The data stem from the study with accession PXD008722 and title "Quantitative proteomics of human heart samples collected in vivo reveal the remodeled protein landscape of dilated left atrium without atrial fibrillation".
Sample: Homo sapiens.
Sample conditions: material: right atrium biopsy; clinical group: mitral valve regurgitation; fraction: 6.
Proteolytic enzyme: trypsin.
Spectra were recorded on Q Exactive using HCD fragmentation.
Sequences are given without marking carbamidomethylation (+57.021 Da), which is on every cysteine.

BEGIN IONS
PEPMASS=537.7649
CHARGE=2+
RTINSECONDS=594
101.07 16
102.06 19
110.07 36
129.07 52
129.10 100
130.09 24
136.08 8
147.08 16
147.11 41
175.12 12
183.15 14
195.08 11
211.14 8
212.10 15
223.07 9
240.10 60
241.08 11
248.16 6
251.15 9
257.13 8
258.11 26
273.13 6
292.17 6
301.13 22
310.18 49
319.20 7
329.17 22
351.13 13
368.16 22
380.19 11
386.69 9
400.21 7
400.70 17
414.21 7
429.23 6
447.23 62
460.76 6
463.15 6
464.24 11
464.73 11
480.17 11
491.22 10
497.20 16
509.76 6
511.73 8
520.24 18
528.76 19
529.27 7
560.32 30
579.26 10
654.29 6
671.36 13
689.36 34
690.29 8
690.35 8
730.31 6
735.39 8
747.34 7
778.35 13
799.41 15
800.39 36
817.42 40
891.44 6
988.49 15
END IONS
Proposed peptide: EQQEIHYK 99%
Elemental formula: C47H71N13O16
Calculated mass: 1073.5142 Da
Bonds covered: 6 of 7
Source protein: Isoform 6 of Titin (TTN, Q8WZ42-6)
Location: 4639-4646
Taxon: Homo sapiens
Neutral mass: 1073.515 Da
Assignments: y1+ +K = 147.11, y2+ +Y = 310.18, y3+ +H = 447.23, y4+ +I = 560.32, y5+ +E = 689.36, y6+ +Q = 817.42, b2+ +EQ = 258.11, y1-H2O+ = 129.10, y1-NH3+ = 130.09, y2-H2O+ = 292.17, y3-H2O+ = 429.23, y6-H2O+ = 799.41, y6-NH3+ = 800.39, y6-H2O++ = 400.21, y6-NH3++ = 400.70, y7-H2O++ = 464.24, y7-NH3++ = 464.73, b2-H2O+ = 240.10, b2-NH3+ = 241.08, b3-H2O+ = 368.16, b4-H2O+ = 497.20, b6-H2O+ = 747.34, a1+ = 102.06, precursor-H2O++ = 528.76, internal IH = 251.15, internal QQ = 257.13, internal HY-CO = 273.13, internal HY = 301.13, internal EIH = 380.19, internal IHY = 414.21, Q immonium = 101.07, H immonium = 110.07, Y immonium = 136.08